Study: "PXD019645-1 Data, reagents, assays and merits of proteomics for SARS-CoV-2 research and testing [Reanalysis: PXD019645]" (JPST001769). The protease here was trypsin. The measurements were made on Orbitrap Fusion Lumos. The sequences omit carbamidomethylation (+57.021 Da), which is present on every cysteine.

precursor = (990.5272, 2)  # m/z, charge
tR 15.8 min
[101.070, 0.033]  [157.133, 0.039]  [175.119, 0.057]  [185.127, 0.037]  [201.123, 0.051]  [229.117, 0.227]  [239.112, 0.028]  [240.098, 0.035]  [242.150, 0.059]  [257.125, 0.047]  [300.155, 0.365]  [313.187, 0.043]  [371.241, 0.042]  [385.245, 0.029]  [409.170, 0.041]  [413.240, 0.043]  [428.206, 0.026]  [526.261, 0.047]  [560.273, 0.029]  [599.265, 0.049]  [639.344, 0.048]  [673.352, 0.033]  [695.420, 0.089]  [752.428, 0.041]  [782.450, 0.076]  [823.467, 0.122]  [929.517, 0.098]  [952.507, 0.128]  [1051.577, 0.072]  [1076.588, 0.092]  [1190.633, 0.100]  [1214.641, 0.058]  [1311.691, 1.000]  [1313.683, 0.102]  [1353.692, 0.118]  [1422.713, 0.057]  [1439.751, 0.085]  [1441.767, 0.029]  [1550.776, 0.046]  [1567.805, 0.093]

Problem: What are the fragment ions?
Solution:
101.070: immonium Q
157.133: internal AL-CO
175.119: y1
185.127: internal AL
201.123: a2
229.117: b2
242.150: internal LQ
257.125: internal QQ
300.155: b3
313.187: internal ALQ
385.245: a4
413.240: b4
526.261: y4
560.273: internal PYVEA
639.344: y5
673.352: internal PYVEAL
752.428: y6
823.467: y7
952.507: y8
1051.577: y9
1214.641: y10
1311.691: y11
1422.713: y12-NH3
1439.751: y12
1550.776: y13-NH3
1567.805: y13

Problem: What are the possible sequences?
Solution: VEALQQPYVEALLSYTR
Reliability: very high